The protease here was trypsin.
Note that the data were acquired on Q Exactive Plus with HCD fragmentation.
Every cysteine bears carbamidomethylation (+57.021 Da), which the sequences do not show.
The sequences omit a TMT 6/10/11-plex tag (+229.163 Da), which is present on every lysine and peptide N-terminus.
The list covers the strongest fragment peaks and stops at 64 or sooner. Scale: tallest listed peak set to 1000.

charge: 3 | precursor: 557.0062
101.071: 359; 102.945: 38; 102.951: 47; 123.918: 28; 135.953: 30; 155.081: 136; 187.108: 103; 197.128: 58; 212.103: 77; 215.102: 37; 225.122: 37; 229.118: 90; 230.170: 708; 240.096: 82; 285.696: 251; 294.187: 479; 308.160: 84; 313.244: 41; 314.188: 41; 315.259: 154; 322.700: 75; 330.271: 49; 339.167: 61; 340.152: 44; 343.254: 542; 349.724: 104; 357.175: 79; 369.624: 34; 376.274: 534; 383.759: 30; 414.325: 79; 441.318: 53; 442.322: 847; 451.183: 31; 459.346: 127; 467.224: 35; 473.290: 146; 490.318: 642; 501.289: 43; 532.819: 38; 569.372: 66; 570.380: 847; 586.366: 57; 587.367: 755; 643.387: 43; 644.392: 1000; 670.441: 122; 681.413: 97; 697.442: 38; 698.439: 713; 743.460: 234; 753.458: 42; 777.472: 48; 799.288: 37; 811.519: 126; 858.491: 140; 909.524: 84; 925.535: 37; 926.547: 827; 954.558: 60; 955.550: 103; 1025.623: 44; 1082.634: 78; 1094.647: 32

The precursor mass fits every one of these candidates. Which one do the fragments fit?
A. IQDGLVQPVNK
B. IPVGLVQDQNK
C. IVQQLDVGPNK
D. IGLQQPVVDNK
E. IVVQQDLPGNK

(C)
Totals of matched b and y ions: 3 for A, 3 for B, 16 for C, 3 for D and 7 for E.

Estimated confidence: high, 99%
Fragment matches: 644.392 -> y4, 442.322 -> b2, 570.380 -> b3, 926.547 -> b6, 587.367 -> y3, 698.439 -> b4, 230.170 -> tag ion, 490.318 -> y2, 343.254 -> b1, 376.274 -> y1, 294.187 -> y3^2, 101.071 -> immonium Q, 743.460 -> y5, 315.259 -> a1, 473.290 -> y2-NH3, 858.491 -> y6, 155.081 -> internal GP, 811.519 -> b5, 670.441 -> a4, 187.108 -> internal DV-CO, 681.413 -> b4-NH3, 229.118 -> internal LD, 909.524 -> b6-NH3, 357.175 -> internal QLD, 414.325 -> a2, 1082.634 -> b8, 212.103 -> internal PN, 322.700 -> y4^2, 1025.623 -> b7, 314.188 -> y4-NH3^2, 215.102 -> internal DV